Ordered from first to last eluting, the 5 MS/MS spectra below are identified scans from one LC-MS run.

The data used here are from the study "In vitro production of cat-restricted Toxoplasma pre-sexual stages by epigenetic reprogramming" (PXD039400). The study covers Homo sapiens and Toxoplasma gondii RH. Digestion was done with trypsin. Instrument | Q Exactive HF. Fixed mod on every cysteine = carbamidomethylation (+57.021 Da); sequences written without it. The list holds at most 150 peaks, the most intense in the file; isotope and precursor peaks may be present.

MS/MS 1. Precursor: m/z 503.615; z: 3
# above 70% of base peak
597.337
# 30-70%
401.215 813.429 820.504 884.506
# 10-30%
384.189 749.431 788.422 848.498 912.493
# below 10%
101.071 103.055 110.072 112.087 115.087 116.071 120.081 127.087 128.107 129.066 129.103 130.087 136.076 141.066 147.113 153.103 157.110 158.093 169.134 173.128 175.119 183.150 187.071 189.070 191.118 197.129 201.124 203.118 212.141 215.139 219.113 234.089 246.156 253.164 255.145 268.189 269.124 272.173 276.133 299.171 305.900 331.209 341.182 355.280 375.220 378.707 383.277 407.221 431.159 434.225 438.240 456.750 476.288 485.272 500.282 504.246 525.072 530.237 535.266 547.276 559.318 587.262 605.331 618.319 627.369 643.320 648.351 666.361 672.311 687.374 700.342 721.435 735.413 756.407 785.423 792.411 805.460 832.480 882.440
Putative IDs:
- LLRPM(ox)EGVPVPER	99%
PTMs: oxidation on M5 | Taxon: Toxoplasma gondii
Assigned peaks: imm(R-17) (112.09); y1-18 (157.11); y1-17 (158.09); internal-VP-28 (169.13); y1 (175.12); internal-EG (187.07); internal-VP (197.13); y5^2 (299.17); a3 (355.28); b6^2 (378.71); b3 (383.28); y3-17 (384.19); y3 (401.22); b7^2 (407.22); internal-PM(ox)EG (431.16); b8^2 (456.75); y4 (500.28); internal-RPM(ox)E (530.24); y5 (597.34); b5 (627.37); y7-18 (735.41); b7-64 (749.43); b6 (756.41); b7 (813.43); b8-64 (848.50); a8 (884.51); b8 (912.49)

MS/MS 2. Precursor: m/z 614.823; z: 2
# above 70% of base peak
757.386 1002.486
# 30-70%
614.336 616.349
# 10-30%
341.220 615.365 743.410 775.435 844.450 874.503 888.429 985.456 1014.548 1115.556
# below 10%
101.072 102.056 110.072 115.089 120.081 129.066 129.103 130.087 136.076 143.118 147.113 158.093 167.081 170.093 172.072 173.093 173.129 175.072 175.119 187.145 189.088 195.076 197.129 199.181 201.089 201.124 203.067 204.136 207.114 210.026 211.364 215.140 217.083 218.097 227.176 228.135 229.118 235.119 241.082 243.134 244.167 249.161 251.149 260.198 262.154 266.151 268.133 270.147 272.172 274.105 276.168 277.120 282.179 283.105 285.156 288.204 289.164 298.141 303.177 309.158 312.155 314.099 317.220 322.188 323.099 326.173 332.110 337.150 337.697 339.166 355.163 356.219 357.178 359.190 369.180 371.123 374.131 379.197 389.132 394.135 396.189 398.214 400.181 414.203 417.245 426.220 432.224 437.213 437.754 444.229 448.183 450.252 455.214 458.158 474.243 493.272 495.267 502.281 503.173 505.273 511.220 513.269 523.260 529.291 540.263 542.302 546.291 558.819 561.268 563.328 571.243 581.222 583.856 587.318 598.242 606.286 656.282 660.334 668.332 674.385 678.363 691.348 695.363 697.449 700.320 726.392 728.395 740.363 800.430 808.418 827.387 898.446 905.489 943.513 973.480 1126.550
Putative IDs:
- IINMPVEEQR	99%
PTMs: none | Taxon: Toxoplasma gondii
Assigned peaks: imm(Q) (101.07); imm(E) (102.06); y1-17 (158.09); y1 (175.12); internal-PV (197.13); a2 (199.18); internal-VE-28 (201.12); b2 (227.18); internal-IN (228.14); internal-VE (229.12); y2 (303.18); internal-PVE (326.17); b3 (341.22); y6^2 (379.20); y3 (432.22); internal-PVEE (455.21); y4 (561.27); y5 (660.33); y6-17 (740.36); y6 (757.39); y7 (888.43); y9 (1115.56)

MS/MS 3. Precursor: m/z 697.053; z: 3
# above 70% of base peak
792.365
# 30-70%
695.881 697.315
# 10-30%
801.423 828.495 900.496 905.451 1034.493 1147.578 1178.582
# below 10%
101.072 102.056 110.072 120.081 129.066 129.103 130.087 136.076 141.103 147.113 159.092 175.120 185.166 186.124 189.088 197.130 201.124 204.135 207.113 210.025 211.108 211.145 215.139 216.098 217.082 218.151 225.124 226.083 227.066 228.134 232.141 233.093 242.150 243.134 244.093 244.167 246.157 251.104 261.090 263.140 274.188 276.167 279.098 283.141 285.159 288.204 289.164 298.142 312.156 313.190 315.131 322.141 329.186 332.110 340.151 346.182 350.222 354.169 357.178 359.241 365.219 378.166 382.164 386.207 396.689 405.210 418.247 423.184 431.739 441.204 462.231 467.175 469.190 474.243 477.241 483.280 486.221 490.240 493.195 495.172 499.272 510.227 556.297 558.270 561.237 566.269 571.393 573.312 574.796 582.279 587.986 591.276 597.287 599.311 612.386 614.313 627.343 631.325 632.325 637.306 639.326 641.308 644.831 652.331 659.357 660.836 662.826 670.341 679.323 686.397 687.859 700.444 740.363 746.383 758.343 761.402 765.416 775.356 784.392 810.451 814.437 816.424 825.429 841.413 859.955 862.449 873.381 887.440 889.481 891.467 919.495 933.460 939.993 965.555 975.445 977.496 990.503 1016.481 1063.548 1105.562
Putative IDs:
- LPTKQELDAQHQELVLAR	90%
PTMs: none
Assigned peaks: imm(Q) (101.07); imm(E) (102.06); imm(H) (110.07); y1 (175.12); b2 (211.15); y2 (246.16); b5-17^2 (276.17); y3 (359.24); y8^2 (483.28); y5 (571.39); b11^2 (631.33); y17^3 (659.36); y6 (700.44); y13^2 (761.40); b14^2 (816.42); y14^2 (825.43); y7 (828.50); y15^2 (889.48); y16^2 (939.99); y8 (965.56)
Apparently also in the isolation window: NELEIPGQYDGR [z=2] - y2 (232.14); b2 (244.09); b3 (357.18); b4 (486.22); y7 (792.37); y8 (905.45); y9 (1034.49); y10 (1147.58)

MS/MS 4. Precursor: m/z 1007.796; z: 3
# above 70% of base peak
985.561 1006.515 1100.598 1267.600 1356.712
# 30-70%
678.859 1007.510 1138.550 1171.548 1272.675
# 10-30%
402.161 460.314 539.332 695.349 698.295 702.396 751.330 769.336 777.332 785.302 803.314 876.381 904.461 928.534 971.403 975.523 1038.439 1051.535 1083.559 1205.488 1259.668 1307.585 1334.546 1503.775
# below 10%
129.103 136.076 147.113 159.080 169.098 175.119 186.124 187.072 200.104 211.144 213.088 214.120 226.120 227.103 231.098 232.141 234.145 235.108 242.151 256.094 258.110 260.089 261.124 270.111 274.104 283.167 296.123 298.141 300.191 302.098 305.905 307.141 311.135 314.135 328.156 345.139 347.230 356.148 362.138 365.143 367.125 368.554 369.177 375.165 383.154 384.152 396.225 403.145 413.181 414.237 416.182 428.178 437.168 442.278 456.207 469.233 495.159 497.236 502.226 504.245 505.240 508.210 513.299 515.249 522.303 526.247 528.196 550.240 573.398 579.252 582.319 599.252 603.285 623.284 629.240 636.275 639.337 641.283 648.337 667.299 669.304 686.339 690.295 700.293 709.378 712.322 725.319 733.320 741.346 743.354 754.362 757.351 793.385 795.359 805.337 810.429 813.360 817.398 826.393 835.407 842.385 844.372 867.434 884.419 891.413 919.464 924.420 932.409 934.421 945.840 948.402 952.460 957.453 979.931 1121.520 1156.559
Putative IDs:
- DGETPESSPAEAYASDAATADGPEEIILSK	90%
PTMs: none
Assigned peaks: y1-18 (129.10); imm(Y) (136.08); y1 (147.11); y2 (234.15); internal-DAA (258.11); internal-DGP (270.11); a3 (274.10); internal-PES-18 (296.12); internal-PAE (298.14); b3 (302.10); internal-PES (314.14); internal-ASDA (345.14); y3 (347.23); internal-PEE (356.15); internal-PAEA (369.18); b4 (403.15); internal-YASD (437.17); y4 (460.31); internal-PEEI (469.23); y5 (573.40); b6 (629.24); b8-18 (785.30); b8 (803.31); y17-18^2 (835.41); y8 (928.53); y19-18^2 (952.46); b10 (971.40); y9 (985.56); y10-17 (1083.56); y10 (1100.60); y12 (1272.68); b13 (1334.55)

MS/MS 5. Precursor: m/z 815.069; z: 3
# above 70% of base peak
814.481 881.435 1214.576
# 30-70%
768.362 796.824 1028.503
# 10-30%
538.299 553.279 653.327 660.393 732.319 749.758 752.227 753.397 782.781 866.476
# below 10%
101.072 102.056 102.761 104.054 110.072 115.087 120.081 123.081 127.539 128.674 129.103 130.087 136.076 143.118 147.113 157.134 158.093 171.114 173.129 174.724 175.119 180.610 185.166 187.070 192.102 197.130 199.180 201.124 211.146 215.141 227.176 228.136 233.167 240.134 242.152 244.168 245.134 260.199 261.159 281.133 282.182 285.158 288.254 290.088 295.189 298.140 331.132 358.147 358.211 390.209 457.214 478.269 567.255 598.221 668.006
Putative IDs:
- AGVPMEVMGLMLGEFIDDYTVR	90%
PTMs: none | Taxon: Toxoplasma gondii
Assigned peaks: a2 (101.07); imm(E) (102.06); imm(M) (104.05); imm(F) (120.08); imm(Y) (136.08); internal-GL-28 (143.12); y1-17 (158.09); internal-GL (171.11); internal-TV-28 (173.13); y1 (175.12); internal-GE (187.07); internal-VP (197.13); internal-TV (201.12); b3 (228.14); internal-FI-28 (233.17); internal-LM (245.13); internal-FI (261.16); internal-PME (358.15); y3-17 (358.21); internal-VPME (457.21); y4 (538.30); b6-18 (567.26); y5 (653.33); y6 (768.36); y7 (881.44); y8 (1028.50); y10 (1214.58)